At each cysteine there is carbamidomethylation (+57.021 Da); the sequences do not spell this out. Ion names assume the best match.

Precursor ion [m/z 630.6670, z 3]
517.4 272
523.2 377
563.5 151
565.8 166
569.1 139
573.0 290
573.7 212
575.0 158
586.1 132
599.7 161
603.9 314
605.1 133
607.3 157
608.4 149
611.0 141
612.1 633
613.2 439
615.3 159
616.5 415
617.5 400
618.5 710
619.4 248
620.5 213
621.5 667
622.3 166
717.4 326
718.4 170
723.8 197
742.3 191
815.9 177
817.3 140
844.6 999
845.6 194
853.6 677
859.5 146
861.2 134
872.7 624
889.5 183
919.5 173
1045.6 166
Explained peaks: 517.4 y(4) | 616.5 y(5) +V | 717.4 y(6) +T | 575.0 y(10)^2+ | 853.6 y(15)^2+ | 742.3 b(7) | 889.5 b(8) +F | 1045.6 b(10) +GV | 523.2 b(10)^2+ | 815.9 b(15)^2+ | 872.7 b(16)^2+ +I | 718.4 y(6) iso1
Plausible peptides: {"AIIDDDVFGVQTVEQIK": "90%"}
PTMs: none; Calculated mass: 1888.9782 Da; Error: +0.5 ppm; Share of listed intensity explained: 32%; Organism: Ceratopteris richardii

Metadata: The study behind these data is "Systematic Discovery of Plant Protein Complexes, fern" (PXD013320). Material from Ceratopteris richardii was analysed. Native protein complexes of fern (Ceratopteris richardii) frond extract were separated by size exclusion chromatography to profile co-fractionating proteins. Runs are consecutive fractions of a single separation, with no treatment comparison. Sample conditions: run type: fraction series; material: frond extract; extract: native extract, size exclusion chromatography. Proteolytic enzyme: trypsin. The spectra were recorded on Orbitrap Fusion. Low-resolution MS/MS; allow 0.5 m/z on fragment masses.